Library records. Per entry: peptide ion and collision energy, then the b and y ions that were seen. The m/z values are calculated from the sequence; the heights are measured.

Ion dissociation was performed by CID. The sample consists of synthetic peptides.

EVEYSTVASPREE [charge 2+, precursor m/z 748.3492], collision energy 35
- 688.326 (100) = y6
- 617.289 (97) = y5
- 530.257 (83) = y4
- 879.409 (20) = b8
- 787.394 (18) = y7
- 808.372 (18) = b7
- 975.474 (17) = y9
- 966.441 (15) = b9
- 888.442 (13) = y8
- 674.823 (9) = b12(2+)
- 709.304 (7) = b6
- 1138.537 (7) = y10
- 521.224 (6) = b4
- 1267.580 (6) = y11
- 358.161 (5) = b3
- 634.294 (5) = y11(2+)
- 1219.595 (4) = b11
- 608.256 (3) = b5
- 683.828 (3) = y12(2+)
- 229.118 (2) = b2
- 433.204 (2) = y3
- 488.241 (1) = y9(2+)
- 610.301 (1) = b11(2+)

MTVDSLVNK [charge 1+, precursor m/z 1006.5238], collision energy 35
- 560.340 (100) = y5
- 647.307 (44) = b6
- 860.418 (42) = b8
- 675.367 (39) = y6
- 360.224 (35) = y3
- 746.375 (31) = b7
- 774.436 (27) = y7
- 473.308 (24) = y4
- 447.191 (22) = b4
- 534.223 (8) = b5
- 875.483 (6) = y8
- 332.164 (2) = b3

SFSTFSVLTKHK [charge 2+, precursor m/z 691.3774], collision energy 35
- 812.499 (100) = y7
- 574.327 (95) = y10(2+)
- 626.398 (57) = y5
- 959.567 (52) = y8
- 1147.647 (43) = y10
- 513.314 (38) = y4
- 284.172 (33) = y2
- 618.325 (29) = b11(2+)
- 725.467 (29) = y6
- 1060.615 (29) = y9
- 530.811 (24) = y9(2+)
- 235.108 (19) = b2
- 1098.583 (14) = b10
- 322.140 (10) = b3
- 412.267 (10) = y3
- 480.287 (10) = y8(2+)
- 647.861 (10) = y11(2+)
- 869.440 (10) = b8
- 970.488 (10) = b9
- 406.753 (5) = y7(2+)
- 570.256 (5) = b5
- 657.288 (5) = b6
- 756.356 (5) = b7
- 1235.642 (5) = b11

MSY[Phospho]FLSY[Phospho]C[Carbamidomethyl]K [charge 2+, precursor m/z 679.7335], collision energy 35
- 637.205 (100) = y4
- 897.358 (44) = y6
- 750.289 (28) = y5
- 550.173 (26) = y3
- 1140.387 (24) = y7
- 609.178 (20) = b4
- 614.213 (19) = y8(2+)
- 462.109 (15) = b3
- 722.262 (15) = b5
- 1227.419 (11) = y8
- 307.143 (6) = y2
- 570.697 (6) = y7(2+)
- 809.294 (4) = b6
- 1212.354 (4) = b8
- 1052.324 (3) = b7
- 219.080 (2) = b2
- 449.182 (1) = y6(2+)

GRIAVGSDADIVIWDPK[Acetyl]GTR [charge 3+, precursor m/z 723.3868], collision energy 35
- 634.354 (100) = b13(2+)
- 901.453 (89) = y7
- 577.812 (67) = b12(2+)
- 715.373 (67) = y6
- 784.907 (47) = b15(2+)
- 600.346 (44) = y5
- 978.015 (35) = y18(2+)
- 1014.537 (33) = y8
- 1154.616 (24) = b12
- 507.772 (22) = y8(2+)
- 942.464 (17) = b10
- 671.362 (15) = y11(2+)
- 1267.700 (14) = b13
- 1055.548 (13) = b11
- 1113.605 (13) = y9
- 528.278 (12) = b11(2+)
- 557.306 (12) = y9(2+)
- 1056.066 (12) = y19(2+)
- 706.880 (11) = y12(2+)
- 997.521 (11) = b19(2+)
- 451.230 (10) = y7(2+)
- 641.373 (10) = b7
- 918.486 (8) = b17(2+)
- 921.473 (8) = y17(2+)
- 827.437 (7) = b9
- 300.677 (6) = y5(2+)
- 333.188 (6) = y3
- 497.319 (6) = b5
- 358.190 (5) = y6(2+)
- 554.341 (5) = b6
- 833.433 (5) = b16(2+)
- 885.955 (5) = y16(2+)
- 946.997 (5) = b18(2+)
- 471.736 (4) = b10(2+)
- 1568.807 (4) = b15
- 277.674 (3) = b6(2+)
- 613.848 (3) = y10(2+)
- 756.400 (3) = b8
- 807.910 (3) = y14(2+)
- 249.163 (2) = b5(2+)
- 252.150 (2) = y4(2+)
- 327.214 (2) = b3
- 414.222 (2) = b9(2+)
- 503.294 (2) = y4
- 727.394 (2) = b14(2+)
- 836.420 (2) = y15(2+)
- 276.167 (1) = y2

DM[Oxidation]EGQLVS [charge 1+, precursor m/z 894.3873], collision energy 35
- 789.345 (100) = b7
- 690.276 (25) = b6
- 577.192 (5) = b5
- 632.325 (2) = y6

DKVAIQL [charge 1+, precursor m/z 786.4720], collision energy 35
- 527.319 (100) = b5
- 655.377 (83) = b6
- 414.235 (24) = b4
- 343.198 (20) = b3
- 543.350 (12) = y5
- 260.160 (10) = y2
- 671.445 (8) = y6
- 244.129 (6) = b2
- 444.282 (5) = y4
- 373.245 (3) = y3

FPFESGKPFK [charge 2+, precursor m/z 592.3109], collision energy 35
- 519.329 (100) = y4
- 939.493 (34) = y8
- 470.250 (25) = y8(2+)
- 663.382 (25) = y6
- 793.388 (25) = b7
- 576.350 (18) = y5
- 792.425 (18) = y7
- 391.234 (17) = y3
- 245.128 (14) = b2
- 521.239 (14) = b4
- 1037.509 (12) = b9
- 392.197 (9) = b3
- 1036.546 (6) = y9
- 665.293 (4) = b6
- 890.441 (4) = b8
- 294.181 (3) = y2
- 608.271 (3) = b5
- 445.724 (2) = b8(2+)
- 332.195 (1) = y6(2+)

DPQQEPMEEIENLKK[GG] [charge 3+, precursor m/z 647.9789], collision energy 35
- 745.420 (100) = y5
- 598.247 (88) = b5
- 616.378 (79) = y4
- 1084.425 (68) = b9
- 672.845 (59) = y10(2+)
- 737.366 (32) = y11(2+)
- 389.251 (25) = y2
- 858.504 (23) = y6
- 826.340 (22) = b7
- 261.156 (20) = y1
- 502.335 (19) = y3
- 955.383 (19) = b8
- 469.204 (16) = b4
- 801.396 (16) = y12(2+)
- 429.756 (12) = y6(2+)
- 865.425 (11) = y13(2+)
- 1197.509 (10) = b10
- 841.391 (8) = b14(2+)
- 558.798 (6) = y8(2+)
- 624.319 (6) = y9(2+)
- 987.547 (6) = y7
- 373.214 (5) = y5(2+)
- 494.277 (5) = y7(2+)
- 695.299 (5) = b6
- 341.146 (4) = b3
- 213.087 (3) = b2
- 1116.589 (3) = y8
- 308.692 (2) = y4(2+)
- 1326.552 (2) = b11
- 1553.679 (2) = b13
- 195.129 (1) = y2(2+)
- 913.951 (1) = y14(2+)
- 1440.595 (1) = b12